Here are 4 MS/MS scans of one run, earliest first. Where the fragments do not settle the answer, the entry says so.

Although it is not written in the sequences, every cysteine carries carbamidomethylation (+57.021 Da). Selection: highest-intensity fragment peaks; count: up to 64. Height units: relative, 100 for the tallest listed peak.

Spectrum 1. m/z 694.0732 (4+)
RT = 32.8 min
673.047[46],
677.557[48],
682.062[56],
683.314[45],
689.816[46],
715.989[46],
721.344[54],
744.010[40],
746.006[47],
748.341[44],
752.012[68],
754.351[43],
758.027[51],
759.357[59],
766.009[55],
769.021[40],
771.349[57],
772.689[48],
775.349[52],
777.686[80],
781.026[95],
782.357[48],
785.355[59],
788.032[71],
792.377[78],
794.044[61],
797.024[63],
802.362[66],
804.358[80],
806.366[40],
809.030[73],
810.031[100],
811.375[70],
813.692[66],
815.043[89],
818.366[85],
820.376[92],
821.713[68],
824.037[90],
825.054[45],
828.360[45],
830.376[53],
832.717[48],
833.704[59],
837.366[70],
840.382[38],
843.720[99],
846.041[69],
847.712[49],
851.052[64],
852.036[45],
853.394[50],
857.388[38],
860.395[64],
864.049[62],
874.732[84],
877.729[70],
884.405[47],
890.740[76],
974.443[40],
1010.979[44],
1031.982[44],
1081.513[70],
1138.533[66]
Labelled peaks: none made
Suggested sequence: none found
Measured neutral mass: 2772.264 Da

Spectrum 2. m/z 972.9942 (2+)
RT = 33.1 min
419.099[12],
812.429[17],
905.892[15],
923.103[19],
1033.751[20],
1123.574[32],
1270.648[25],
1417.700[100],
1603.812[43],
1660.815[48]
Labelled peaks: 1123.574 (y(10)) | 1270.648 (y(11)) | 1417.700 (y(12)) | 1603.812 (y(14)) | 1660.815 (y(15))
Suggested sequence: NAVGSVFFSTM(ox)EDGKIVK
Conf.: 0.90
Modified residues: oxidation on M11
Formula: C86H137N21O28S
Intensity explained: 75%
Measured neutral mass: 1943.974 Da
Stretches of unproven order: N1-V3, S5-V6, S9-K18

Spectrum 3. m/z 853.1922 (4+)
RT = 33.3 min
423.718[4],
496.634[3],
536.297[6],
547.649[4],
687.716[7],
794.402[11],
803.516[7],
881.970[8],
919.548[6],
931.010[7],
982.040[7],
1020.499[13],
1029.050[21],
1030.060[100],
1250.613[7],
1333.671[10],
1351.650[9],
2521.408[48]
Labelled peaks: 803.516 (y(7)) | 931.010 (y(17)++) | 1030.060 (y(19)++) | 536.297 (b(4)) | 794.402 (b(7)) | 1020.499 (b(9)) | 1351.650 (b(12))
Suggested sequence: HVLWSNGPETETPTVGNKQCAGKDFVVLVAR
Conf.: 0.60
Alternatives: none of these, 0.40
Measured neutral mass: 3408.740 Da

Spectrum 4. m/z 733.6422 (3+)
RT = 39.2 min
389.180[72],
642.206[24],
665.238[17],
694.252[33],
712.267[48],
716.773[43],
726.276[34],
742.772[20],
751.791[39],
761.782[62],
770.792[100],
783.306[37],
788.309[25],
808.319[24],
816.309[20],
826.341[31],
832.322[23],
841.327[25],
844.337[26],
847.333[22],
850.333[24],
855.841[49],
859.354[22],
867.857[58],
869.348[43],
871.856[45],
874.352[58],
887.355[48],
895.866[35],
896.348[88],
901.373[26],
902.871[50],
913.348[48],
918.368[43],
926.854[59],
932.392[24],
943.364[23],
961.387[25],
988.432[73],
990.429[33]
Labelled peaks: none made
Suggested sequence: unknown
Measured neutral mass: 2197.905 Da

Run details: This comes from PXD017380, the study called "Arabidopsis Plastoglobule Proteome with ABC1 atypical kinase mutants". The sample originates from Arabidopsis thaliana. Recorded for this sample: strain: Col-0; time: 2.5 weeks growth; medium: soil, 16 hour photoperiod. enzyme=trypsin. The mass spectrometer was Q Exactive.